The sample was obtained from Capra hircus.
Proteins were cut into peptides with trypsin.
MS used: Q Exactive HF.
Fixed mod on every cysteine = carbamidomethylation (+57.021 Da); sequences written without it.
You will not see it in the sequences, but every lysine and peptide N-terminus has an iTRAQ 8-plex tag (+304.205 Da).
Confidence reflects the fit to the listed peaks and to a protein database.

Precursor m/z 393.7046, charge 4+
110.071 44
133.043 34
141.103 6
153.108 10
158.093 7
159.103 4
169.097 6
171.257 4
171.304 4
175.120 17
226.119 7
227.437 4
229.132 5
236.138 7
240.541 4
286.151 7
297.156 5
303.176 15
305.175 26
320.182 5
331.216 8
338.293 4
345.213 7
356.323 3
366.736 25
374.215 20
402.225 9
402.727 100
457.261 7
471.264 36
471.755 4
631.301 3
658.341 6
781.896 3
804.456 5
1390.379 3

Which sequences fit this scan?
VREDHCPAGAR
Certainty: near certain
Other possibilities: -

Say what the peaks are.
m/z 110.071: H immonium
m/z 133.043: C(cam) immonium
m/z 141.103: int(PA-CO)
m/z 158.093: y1-NH3
m/z 169.097: int(PA)
m/z 175.120: y1
m/z 226.119: int(PAG)
m/z 229.132: y2-NH3
m/z 236.138: y5²⁺
m/z 286.151: y3-NH3
m/z 297.156: int(PAGA)
m/z 303.176: y3
m/z 345.213: b3²⁺
m/z 374.215: y4
m/z 402.727: b4²⁺
m/z 471.264: y5
m/z 631.301: y6
m/z 804.456: b4

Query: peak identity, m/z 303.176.
m/z 303.176: y3, the last 3 residues (GAR), charge 1+.

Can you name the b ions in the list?
b3 and b4.